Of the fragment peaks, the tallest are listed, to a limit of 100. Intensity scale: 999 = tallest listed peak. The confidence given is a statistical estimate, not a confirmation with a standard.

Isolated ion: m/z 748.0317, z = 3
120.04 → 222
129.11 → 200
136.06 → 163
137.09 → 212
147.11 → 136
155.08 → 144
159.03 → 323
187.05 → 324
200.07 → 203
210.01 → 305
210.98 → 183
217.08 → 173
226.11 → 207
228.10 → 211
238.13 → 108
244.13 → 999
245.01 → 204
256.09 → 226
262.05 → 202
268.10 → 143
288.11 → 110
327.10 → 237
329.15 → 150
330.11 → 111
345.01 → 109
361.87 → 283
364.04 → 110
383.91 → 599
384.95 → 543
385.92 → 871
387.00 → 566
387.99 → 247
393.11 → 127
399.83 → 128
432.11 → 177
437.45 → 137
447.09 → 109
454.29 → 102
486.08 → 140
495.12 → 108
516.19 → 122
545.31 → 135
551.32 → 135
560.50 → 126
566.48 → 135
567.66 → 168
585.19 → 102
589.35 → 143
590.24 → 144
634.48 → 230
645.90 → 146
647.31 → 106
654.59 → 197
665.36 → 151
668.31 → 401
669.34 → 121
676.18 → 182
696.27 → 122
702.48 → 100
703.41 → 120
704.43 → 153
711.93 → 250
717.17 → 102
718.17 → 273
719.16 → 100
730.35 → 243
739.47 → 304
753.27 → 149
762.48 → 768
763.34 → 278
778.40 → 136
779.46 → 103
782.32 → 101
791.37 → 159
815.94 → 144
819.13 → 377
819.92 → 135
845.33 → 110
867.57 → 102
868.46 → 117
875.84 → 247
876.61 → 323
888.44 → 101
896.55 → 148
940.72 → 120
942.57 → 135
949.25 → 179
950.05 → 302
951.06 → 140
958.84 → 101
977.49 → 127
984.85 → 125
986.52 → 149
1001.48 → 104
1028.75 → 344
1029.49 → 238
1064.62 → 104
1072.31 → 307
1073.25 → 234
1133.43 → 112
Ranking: {"VSSAFNITDENSGESGGK(+8.01)GEIK(+8.01)": "99%"}
Calculated mass: 2241.0732 Da
Share of listed intensity explained: 22%
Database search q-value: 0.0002
Source protein: Intermembrane lipid transfer protein VPS13 (VPS13, Q07878)
Taxon: Saccharomyces cerevisiae
Measured neutral mass: 2241.073 Da
Stretches of unproven order: S3-F5, E10-S12, G13-E14, G17-K18, G19-E20
Peak annotations:
imm. F: 120.04
y1: 155.08
a2: 159.03
b2: 187.05
b3-H2O: 256.09
y2: 268.10
y4: 454.29
y6: 647.31
y13²⁺: 654.59
y7: 704.43
y14²⁺: 711.93
y15²⁺: 762.48
y8: 791.37
y16²⁺: 819.13
y17²⁺: 875.84
y10: 977.49
y20²⁺: 1028.75
y11 or b10: 1064.62
y21²⁺: 1072.31

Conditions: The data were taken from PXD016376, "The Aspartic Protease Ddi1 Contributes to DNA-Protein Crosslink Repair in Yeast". Sampled organism(s): Saccharomyces cerevisiae. Sample details: material: chromatin fraction. The proteins had been digested by trypsin. Setup: Orbitrap Fusion, HCD. Low-resolution MS/MS; allow 0.5 m/z on fragment masses.